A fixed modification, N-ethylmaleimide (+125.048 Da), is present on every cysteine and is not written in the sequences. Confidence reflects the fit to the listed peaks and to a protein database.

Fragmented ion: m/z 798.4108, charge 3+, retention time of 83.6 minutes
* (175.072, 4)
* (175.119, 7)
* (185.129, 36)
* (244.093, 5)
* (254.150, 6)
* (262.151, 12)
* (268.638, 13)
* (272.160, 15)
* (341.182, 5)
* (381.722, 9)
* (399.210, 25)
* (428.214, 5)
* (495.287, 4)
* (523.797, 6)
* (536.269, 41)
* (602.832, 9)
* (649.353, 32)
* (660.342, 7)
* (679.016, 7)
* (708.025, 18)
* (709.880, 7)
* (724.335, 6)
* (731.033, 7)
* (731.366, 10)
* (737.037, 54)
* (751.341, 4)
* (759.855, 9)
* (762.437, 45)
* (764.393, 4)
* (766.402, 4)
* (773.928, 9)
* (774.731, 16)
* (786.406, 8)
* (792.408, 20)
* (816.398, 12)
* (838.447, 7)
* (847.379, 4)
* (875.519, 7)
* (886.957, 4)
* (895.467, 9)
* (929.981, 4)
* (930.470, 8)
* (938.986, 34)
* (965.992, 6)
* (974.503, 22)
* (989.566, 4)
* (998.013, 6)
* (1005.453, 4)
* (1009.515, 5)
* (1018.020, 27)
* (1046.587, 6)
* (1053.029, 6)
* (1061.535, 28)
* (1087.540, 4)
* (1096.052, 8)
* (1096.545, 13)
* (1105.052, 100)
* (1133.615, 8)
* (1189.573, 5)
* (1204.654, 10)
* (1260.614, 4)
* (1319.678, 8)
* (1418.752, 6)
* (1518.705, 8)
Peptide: ALSSSASNEKVDASGNILIHHSR, 0.99
PTMs: none; Chemical formula: C99H165N33O36; Precursor mass error: +0.4 ppm; Matched intensity: 94%; Bonds covered: 22 of 22; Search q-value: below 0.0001; Protein: Protein MON2 homolog (mon2, Q9VLT1); Position in protein: 1050-1072
What each peak is:
* (175.072, 4) int. SS
* (175.119, 7) y1
* (185.129, 36) b2
* (244.093, 5) int. NE
* (254.150, 6) b3-H2O
* (262.151, 12) y2
* (268.638, 13) y4++
* (272.160, 15) b3
* (341.182, 5) b4-H2O
* (381.722, 9) y6++
* (399.210, 25) y3
* (428.214, 5) b5-H2O
* (495.287, 4) y8++
* (523.797, 6) y9++
* (536.269, 41) y4
* (602.832, 9) y11++
* (649.353, 32) y5
* (660.342, 7) y12++
* (679.016, 7) unassigned
* (708.025, 18) y20+++
* (709.880, 7) y13++
* (724.335, 6) unassigned
* (731.033, 7) unassigned
* (731.366, 10) unassigned
* (737.037, 54) y21+++
* (751.341, 4) b16-NH3++
* (759.855, 9) b16++
* (762.437, 45) y6
* (764.393, 4) unassigned
* (766.402, 4) unassigned
* (773.928, 9) y14++
* (774.731, 16) y22+++
* (786.406, 8) unassigned
* (792.408, 20) p-H2O+++
* (816.398, 12) b17++
* (838.447, 7) y15++
* (847.379, 4) b9
* (875.519, 7) y7
* (886.957, 4) y16-NH3++
* (895.467, 9) y16++
* (929.981, 4) y17-H2O++
* (930.470, 8) y17-NH3++
* (938.986, 34) y17++
* (965.992, 6) y18-NH3++
* (974.503, 22) y18++
* (989.566, 4) y8
* (998.013, 6) b20++
* (1005.453, 4) unassigned
* (1009.515, 5) y19-NH3++
* (1018.020, 27) y19++
* (1046.587, 6) y9
* (1053.029, 6) y20-NH3++
* (1061.535, 28) y20++
* (1087.540, 4) unassigned
* (1096.052, 8) y21-H2O++
* (1096.545, 13) y21-NH3++
* (1105.052, 100) y21++
* (1133.615, 8) y10
* (1189.573, 5) b12
* (1204.654, 10) y11
* (1260.614, 4) b13
* (1319.678, 8) y12
* (1418.752, 6) y13
* (1518.705, 8) b16

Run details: Taxonomy: Drosophila melanogaster. Experimental condition: strain: S2R+; material: cells; genotype: control knockdown (lacZ dsRNA). The digest was prepared with trypsin. Which instrument and fragmentation? Q Exactive Plus and HCD.